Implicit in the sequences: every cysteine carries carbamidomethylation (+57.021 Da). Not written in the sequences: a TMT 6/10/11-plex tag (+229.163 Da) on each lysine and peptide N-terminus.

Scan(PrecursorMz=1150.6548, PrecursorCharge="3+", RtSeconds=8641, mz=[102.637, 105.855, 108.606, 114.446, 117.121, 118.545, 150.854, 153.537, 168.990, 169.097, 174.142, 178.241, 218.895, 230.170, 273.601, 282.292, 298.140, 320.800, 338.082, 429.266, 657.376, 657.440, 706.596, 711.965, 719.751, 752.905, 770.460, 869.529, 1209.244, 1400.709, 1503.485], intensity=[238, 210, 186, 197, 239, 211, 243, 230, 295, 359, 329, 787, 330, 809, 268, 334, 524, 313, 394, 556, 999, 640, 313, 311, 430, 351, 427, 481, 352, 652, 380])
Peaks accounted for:
429.266: b2
657.376: b4
770.460: b5
869.529: b6
1400.709: b11
298.140: int EPA
230.170: tag ion
Candidates: {"AQVEIVTDGEEPAEMIQVLGPKPALK": "60%", "something unlisted": "40%"}
Observed mass: 3448.943 Da

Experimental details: Organism(s): Felis catus. Sample details: material: kidney medulla. The peptides come from proteins digested with trypsin. Mass spectrometer: Orbitrap Fusion Lumos.